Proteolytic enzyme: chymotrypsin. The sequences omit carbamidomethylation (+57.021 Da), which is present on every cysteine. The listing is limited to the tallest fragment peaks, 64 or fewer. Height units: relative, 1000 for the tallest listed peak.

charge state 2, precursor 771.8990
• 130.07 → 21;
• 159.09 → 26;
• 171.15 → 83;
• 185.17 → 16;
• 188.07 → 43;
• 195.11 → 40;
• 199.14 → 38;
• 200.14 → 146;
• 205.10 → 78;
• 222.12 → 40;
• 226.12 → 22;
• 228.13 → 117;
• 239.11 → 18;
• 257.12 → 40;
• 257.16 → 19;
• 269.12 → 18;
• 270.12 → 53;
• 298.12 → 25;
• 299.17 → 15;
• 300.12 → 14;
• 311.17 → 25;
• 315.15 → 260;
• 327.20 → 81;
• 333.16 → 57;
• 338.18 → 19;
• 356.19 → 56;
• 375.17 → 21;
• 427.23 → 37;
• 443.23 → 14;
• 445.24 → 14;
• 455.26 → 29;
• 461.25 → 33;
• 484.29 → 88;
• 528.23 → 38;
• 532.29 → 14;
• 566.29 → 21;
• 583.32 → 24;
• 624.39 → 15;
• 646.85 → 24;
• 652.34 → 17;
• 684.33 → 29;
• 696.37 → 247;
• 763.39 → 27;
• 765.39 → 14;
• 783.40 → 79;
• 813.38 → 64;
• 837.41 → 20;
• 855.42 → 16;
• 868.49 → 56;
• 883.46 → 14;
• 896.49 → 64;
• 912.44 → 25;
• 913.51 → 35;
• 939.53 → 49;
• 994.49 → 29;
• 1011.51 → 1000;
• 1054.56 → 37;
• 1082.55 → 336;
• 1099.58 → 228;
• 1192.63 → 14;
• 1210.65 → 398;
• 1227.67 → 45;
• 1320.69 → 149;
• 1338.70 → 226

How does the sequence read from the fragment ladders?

The 2+ precursor at m/z 771.8990 corresponds to a neutral mass of 1541.783 Da.

y series, read from the C-terminus, starting from water plus a proton (19.018):
y1 205.10: +186.08 = W
y2 333.16: +128.06 = Q
y3 461.25: +128.09 = K
y4 532.29: +71.04 = A
From: last y ion; to: whole peptide (MH+); difference: 1010.50 = a stretch of undetermined residues

b series | from N-terminus | start H+ (1.007):
b2 199.14: +198.13 = tentatively V + V
b4 484.29: +285.15 = a gap, perhaps E + R, or V + W
b6 696.37: +212.08 = a gap, perhaps D + P
b7 783.40: +87.03 = S
b8 896.49: +113.09 = L/I
b9 1011.51: +115.02 = D
b10 1082.55: +71.04 = A
b11 1210.65: +128.10 = K
b12 1338.70: +128.05 = Q
From the last b ion to the whole peptide (MH+ - H2O): 186.08 = W

Result: <198.13><285.15><212.08>SLDAKQW, incomplete where a mass is shown. Any L could be I.

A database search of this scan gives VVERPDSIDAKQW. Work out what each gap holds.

Gap 198.13 -> VV (198.137)
Gap 285.15 -> ER (285.144)
Gap 212.08 -> PD (212.080)
Calculated mass 1541.784 Da; observed 1541.783 Da.

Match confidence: 0.99
Peak labels:
205.10,y1
333.16,y2
461.25,y3
532.29,y4
199.14,b2
484.29,b4
696.37,b6
783.40,b7
896.49,b8
1011.51,b9
1082.55,b10
1210.65,b11
1338.70,b12
315.15,y2-H2O
765.39,b7-H2O
994.49,b9-NH3
1192.63,b11-H2O
1320.69,b12-H2O
171.15,a2
868.49,a8
1054.56,a10
763.39,parent-NH3^2+
200.14,int AK
257.16,int KQ
300.12,int PDS
443.23,int DAKQ
528.23,int PDSID
159.09,imm. W